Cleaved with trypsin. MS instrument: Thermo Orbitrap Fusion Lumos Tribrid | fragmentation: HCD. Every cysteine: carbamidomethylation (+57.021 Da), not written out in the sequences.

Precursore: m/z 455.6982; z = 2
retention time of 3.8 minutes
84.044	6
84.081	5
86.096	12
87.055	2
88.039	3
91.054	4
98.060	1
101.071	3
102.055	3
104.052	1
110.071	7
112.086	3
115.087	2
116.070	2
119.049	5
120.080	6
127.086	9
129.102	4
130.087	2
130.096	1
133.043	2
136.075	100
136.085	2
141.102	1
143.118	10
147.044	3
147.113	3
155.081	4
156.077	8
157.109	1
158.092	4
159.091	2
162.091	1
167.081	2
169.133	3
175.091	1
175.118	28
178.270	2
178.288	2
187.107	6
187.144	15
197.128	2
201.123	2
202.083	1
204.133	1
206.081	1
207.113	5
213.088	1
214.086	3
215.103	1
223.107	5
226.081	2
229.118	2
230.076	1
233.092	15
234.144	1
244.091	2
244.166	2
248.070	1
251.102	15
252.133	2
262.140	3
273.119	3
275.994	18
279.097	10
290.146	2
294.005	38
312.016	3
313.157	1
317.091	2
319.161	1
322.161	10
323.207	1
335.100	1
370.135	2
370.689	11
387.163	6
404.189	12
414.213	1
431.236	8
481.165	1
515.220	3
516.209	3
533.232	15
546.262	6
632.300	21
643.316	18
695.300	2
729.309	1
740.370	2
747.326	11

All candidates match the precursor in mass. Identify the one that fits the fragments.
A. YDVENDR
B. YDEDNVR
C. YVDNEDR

A. Matched b and y ion counts: 7 for A, 5 for B and 4 for C.

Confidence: 99%
Peak identities: 175.118 (y1), 290.146 (y2), 404.189 (y3), 533.232 (y4), 632.300 (y5), 747.326 (y6), 279.097 (b2), 157.109 (y1-H2O), 158.092 (y1-NH3), 273.119 (y2-NH3), 387.163 (y3-NH3), 515.220 (y4-H2O), 516.209 (y4-NH3), 729.309 (y6-H2O), 251.102 (a2), 187.107 (int(DV-CO)), 201.123 (int(VE-CO)), 202.083 (int(ND-CO)), 215.103 (int(DV)), 226.081 (int(EN-H2O)), 229.118 (int(VE)), 230.076 (int(ND)), 244.091 (int(EN)), 84.044 (Imm-E-H2O), 87.055 (Imm-N), 88.039 (Imm-D), 102.055 (Imm-E), 112.086 (Imm-R-NH3), 136.075 (Imm-Y)